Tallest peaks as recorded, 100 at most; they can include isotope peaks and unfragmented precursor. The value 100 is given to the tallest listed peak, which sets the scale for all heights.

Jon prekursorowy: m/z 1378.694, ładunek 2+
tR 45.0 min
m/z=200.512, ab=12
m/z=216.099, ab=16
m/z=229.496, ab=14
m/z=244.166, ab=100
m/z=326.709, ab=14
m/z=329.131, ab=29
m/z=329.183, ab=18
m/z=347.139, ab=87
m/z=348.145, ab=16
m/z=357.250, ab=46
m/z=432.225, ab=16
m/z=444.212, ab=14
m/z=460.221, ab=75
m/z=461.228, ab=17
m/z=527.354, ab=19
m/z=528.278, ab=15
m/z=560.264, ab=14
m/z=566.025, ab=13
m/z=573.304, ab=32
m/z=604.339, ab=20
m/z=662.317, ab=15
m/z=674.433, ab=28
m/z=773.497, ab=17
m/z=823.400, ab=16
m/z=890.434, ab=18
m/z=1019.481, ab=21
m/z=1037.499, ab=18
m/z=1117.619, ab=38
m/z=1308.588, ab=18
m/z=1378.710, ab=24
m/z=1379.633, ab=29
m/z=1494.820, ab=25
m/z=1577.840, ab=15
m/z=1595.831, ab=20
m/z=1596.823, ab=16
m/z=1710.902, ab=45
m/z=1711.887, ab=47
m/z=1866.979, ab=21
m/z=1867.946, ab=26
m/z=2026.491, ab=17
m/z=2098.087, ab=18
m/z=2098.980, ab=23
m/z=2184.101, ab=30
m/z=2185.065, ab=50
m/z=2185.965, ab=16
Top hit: MSQLLSDDGVDTTYISDAAVFAVIPK
Confidence: strong, 90%
Not ruled out: none close
Modified residues: none
Elemental formula: C122H194N28O42S
Monoisotopic mass: 2755.3626 Da
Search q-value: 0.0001
Residues whose order the peaks leave open: M1-Q3, S6-D8, G9-V10, D11-T12, T13-I15, S16-A19, A22-V23, P25-K26
Explained peaks:
  244.166 y2
  347.139 b3
  460.221 b4
  357.250 y3
  1710.902 y16
  1117.619 y11
  573.304 b5
  2184.101 y21
  329.131 b3-H2O
  674.433 y6
  1494.820 y14
  1866.979 y18
  527.354 y5
  329.183 internal-SQL
  773.497 y7
  461.228 b4+i
  216.099 internal-SQ
  348.145 b3+i
  432.225 a4
  1577.840 y15-H2O

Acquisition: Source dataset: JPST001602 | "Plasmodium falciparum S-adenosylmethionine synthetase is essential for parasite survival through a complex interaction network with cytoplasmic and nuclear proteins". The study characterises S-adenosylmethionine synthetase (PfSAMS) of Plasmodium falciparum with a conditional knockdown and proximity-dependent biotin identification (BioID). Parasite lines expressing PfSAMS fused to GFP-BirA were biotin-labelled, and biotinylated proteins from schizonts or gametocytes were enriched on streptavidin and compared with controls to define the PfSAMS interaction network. Recorded for this sample: organism: Plasmodium falciparum; strain: NF54; extract: streptavidin pull-down of biotinylated proteins; method: nanoLC-MS/MS Orbitrap Exploris 480 DDA positive mode. Cleaved with trypsin. Ions fragmented via HCD.